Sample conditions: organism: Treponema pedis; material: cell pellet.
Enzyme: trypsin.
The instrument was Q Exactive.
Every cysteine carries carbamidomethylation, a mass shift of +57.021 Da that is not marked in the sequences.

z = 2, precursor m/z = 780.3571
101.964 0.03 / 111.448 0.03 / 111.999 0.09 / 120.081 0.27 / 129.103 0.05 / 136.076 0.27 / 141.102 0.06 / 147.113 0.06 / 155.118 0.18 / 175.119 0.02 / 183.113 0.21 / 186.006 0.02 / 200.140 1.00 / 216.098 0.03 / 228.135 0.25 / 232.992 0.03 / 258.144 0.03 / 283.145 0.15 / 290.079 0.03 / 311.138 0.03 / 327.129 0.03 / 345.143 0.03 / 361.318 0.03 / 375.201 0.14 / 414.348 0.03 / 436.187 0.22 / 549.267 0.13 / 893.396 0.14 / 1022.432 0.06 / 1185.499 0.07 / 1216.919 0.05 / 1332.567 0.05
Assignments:
- 147.113: y1
- 436.187: y3
- 549.267: y4
- 893.396: y7
- 1022.432: y8
- 1185.499: y9
- 1332.567: y10
- 228.135: b2
- 375.201: b3
- 129.103: y1-H2O
- 258.144: y2-H2O
- 200.140: a2
- 216.098: internal-NT
- 283.145: internal-FY-CO
- 290.079: internal-CE
- 311.138: internal-FY
- 120.081: immonium F
- 136.076: immonium Y
Best hit: NIFYENTELCEK (firm, 99%)
Mods: only the fixed ones
Molecular formula: C68H102N16O24S
Calculated mass: 1558.6974 Da
Mass error: +1.5 ppm
Matched intensity: 78%
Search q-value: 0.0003
Protein: Uncharacterized protein (TPE_0545, S6A2X2)
Residues: 366-377
Neutral mass: 1558.700 Da
Stretches of unproven order: N1-I2, N6-E8, C10-E11